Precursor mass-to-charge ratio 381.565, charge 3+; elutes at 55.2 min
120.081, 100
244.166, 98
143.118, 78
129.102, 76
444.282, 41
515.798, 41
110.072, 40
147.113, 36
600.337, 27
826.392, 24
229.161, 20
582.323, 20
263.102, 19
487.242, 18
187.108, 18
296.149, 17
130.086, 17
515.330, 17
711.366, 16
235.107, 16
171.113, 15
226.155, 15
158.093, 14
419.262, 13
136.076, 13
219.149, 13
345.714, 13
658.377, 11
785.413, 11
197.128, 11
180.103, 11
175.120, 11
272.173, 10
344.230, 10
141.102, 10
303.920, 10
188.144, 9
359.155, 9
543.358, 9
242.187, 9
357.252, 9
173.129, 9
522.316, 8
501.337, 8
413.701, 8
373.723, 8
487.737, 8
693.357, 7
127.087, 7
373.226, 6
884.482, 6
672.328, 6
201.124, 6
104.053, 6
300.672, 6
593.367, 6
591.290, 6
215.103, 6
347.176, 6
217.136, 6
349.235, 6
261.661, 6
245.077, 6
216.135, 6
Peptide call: LKSGVDVSLPK, firm, 99%
Matched intensity: 34%; Cleavages seen: 7 of 10; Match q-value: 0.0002; Organism: Mus musculus; Order not shown by the fragments: L1-K2, S3-V5
Matched peaks: y(1)-H2O+ (129.102), y(1)-NH3+ (130.086), y(1)+ (147.113), y(2)-H2O+ (226.155), b(2)+ (242.187), y(2)+ (244.166), b(6)++ (300.672), y(3)+ (357.252), SGVD internal (359.155), y(4)+ (444.282), b(6)-H2O+ (582.323), b(6)+ (600.337), y(6)+ (658.377), y(9)-NH3+ (884.482)

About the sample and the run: The biological material was derived from Mus musculus. Experimental condition: genotype: wild type; health: healthy. Digestion was done with trypsin. Acquired on Q Exactive HF-X with HCD.